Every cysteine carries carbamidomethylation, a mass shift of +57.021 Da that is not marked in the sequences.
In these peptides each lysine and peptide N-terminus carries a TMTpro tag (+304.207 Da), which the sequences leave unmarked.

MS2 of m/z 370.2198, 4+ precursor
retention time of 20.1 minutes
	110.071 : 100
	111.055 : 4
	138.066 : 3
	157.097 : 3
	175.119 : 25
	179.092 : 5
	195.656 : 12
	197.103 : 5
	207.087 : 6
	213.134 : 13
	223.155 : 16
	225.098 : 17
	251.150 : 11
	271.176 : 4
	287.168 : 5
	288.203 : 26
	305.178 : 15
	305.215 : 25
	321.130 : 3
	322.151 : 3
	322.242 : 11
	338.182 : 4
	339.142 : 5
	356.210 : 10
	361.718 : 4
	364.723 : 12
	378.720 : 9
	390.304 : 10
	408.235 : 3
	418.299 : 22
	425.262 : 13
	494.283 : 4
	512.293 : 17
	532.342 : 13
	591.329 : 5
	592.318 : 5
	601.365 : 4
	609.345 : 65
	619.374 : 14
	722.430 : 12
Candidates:
- INSHLPSHIR (0.99)
Modifications: only the fixed ones; Formula: C59[13C]7H109N19[15N]2O17; Calculated mass: 1476.8486 Da; Explained intensity: 89%; Protein match: Pseudouridylate synthase 1 homolog (PUS1, Q9Y606); Residues: 170-179; Stretches of unproven order: none
Interpreted peaks:
m/z 110.071: Imm-H
m/z 175.119: y1+
m/z 197.103: internal-SH-CO
m/z 207.087: internal-SH-H2O
m/z 213.134: y3++
m/z 223.155: internal-HL-CO
m/z 225.098: internal-SH
m/z 251.150: internal-HL
m/z 271.176: y2-NH3+
m/z 287.168: y7+++
m/z 288.203: y2+
m/z 305.178: y5++
m/z 305.215: intact tag
m/z 321.130: internal-NSH-H2O
m/z 322.151: internal-PSH
m/z 338.182: internal-SHL
m/z 339.142: internal-NSH
m/z 361.718: y6++
m/z 378.720: b4++
m/z 390.304: a1+
m/z 408.235: y3-NH3+
m/z 418.299: b1+
m/z 425.262: y3+
m/z 494.283: y4-H2O+
m/z 512.293: y4+
m/z 532.342: b2+
m/z 591.329: y5-H2O+
m/z 592.318: y5-NH3+
m/z 601.365: b3-H2O+
m/z 609.345: y5+
m/z 619.374: b3+
m/z 722.430: y6+

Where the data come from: The sample was prepared from Homo sapiens. Recorded for this sample: material: cells. The digest was prepared with trypsin. Dissociation method: HCD.